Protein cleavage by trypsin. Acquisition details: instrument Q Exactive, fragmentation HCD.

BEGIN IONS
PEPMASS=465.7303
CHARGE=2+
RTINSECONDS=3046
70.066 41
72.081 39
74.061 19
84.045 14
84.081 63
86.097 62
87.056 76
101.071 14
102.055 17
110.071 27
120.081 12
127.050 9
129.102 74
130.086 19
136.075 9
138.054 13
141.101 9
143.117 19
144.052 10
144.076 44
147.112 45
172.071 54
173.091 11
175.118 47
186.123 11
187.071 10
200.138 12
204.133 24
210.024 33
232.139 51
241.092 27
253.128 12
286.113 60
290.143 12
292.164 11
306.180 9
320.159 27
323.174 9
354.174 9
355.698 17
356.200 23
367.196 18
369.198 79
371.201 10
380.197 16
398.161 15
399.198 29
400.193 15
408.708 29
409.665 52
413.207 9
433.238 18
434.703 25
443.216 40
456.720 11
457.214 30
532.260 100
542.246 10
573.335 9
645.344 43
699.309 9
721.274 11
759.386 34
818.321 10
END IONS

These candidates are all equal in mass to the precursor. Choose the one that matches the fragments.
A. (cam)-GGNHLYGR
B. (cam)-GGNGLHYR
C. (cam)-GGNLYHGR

C. The number of matched b and y ions is 10 for A, 8 for B and 12 for C.

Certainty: probable, 85%
Peak annotations:
y4 532.260
y3 369.198
a1 87.056
immonium L/I 86.097
b3 286.113
b2 172.071
y2 232.139
y1 175.118
a2 144.076
y5 645.344
y6 759.386
p-17^2 457.214
y7^2 408.708
b4 399.198
immonium H 110.071
y6^2 380.197
y7-17^2 400.193
p-18^2 456.720
a4 371.201
y5^2 323.174
immonium Y 136.075